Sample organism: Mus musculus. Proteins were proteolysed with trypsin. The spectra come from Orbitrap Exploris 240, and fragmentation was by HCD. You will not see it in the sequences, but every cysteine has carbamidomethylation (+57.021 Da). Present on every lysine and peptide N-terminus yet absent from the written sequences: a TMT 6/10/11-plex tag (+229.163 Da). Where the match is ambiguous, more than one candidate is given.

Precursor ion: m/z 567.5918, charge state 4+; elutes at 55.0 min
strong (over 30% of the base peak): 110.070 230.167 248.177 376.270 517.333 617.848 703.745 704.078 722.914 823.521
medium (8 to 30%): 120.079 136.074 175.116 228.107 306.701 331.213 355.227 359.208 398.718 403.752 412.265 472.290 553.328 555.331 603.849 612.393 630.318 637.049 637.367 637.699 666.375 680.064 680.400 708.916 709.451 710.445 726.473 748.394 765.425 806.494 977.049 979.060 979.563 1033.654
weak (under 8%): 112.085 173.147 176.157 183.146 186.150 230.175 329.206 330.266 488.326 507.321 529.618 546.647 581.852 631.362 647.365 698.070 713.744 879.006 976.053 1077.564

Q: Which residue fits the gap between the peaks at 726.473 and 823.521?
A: Here the gap is 97.048, a match for proline (P) with its residue mass of 97.053.

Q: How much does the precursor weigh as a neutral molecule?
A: 2266.338 Da = 4 × (m/z − 1.00728).

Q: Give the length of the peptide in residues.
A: 13 residues in total.

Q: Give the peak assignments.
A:
mz,ion
230.167,cleaved tag
617.848,b6(2+)
376.270,y1
722.914,b8(2+)
517.333,y7(2+)
823.521,y5
120.079,F immonium
553.328,b5(2+)
412.265,y5(2+)
709.451,y4-NH3
612.393,y3-NH3
359.208,b1
1033.654,y7
355.227,y4-NH3(2+)
726.473,y4
472.290,b2
806.494,y5-NH3
403.752,y5-NH3(2+)
748.394,b4
331.213,a1
666.375,b7(2+)
637.049,y12(3+)
306.701,y3-NH3(2+)
507.321,y9(3+)
631.362,b12(3+)
581.852,y8(2+)
112.085,R-NH3 immonium

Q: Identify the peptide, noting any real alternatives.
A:
  ELFEKEPLPPPRK (0.99)

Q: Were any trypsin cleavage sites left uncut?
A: After K5 and R12; 2 in total.

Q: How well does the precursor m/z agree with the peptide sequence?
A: The mass error is -12.2 ppm, as the calculated m/z is 567.5987.

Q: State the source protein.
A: Pre-mRNA-splicing factor ISY1 homolog (Isy1, Q69ZQ2), residues 134 to 146; the same sequence is also encoded elsewhere (other genes: 1).

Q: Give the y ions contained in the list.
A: y1, y4, y5, y7, y8, y9 and y12.